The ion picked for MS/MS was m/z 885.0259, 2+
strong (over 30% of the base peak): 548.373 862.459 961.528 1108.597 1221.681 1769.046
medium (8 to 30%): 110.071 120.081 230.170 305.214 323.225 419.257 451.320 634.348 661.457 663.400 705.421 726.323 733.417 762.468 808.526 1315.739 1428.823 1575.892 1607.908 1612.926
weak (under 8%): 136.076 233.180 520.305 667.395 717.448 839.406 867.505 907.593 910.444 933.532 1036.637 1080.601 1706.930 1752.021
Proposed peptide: (tmtpro)-NTNVEVFLPK(tmtpro) [very high]
Modifications: a TMTpro tag on the N-terminus and a TMTpro tag on K10 | Formula: C69[13C]14H135N15[15N]4O22 | Intensity explained: 72% | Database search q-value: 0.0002 | Organism: Rattus norvegicus | Observed mass: 1768.037 Da | Order taken from the database: none
Peak identities: imm(F) = 120.081, tag ion = 305.214, b1 = 419.257, y1 = 451.320, b2 = 520.305, y2 = 548.373, b3 = 634.348, y3 = 661.457, y9-NH3++ = 667.395, a4 = 705.421, b4 = 733.417, y4 = 808.526, b5 = 862.459, y5 = 907.593, a6 = 933.532, b6 = 961.528, y6 = 1036.637, a7 = 1080.601, b7 = 1108.597, b8 = 1221.681, precursor = 1769.046

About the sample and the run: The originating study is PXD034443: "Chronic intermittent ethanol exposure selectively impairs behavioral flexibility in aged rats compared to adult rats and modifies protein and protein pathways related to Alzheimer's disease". The sample material stems from Rattus norvegicus. Recorded for this sample: material: hippocampus; time: young adult (8 weeks old at start); tmt mix: ethanol gavage and water gavage rats; fraction: 8. Proteolysis: trypsin. The peptides were measured on Q Exactive HF.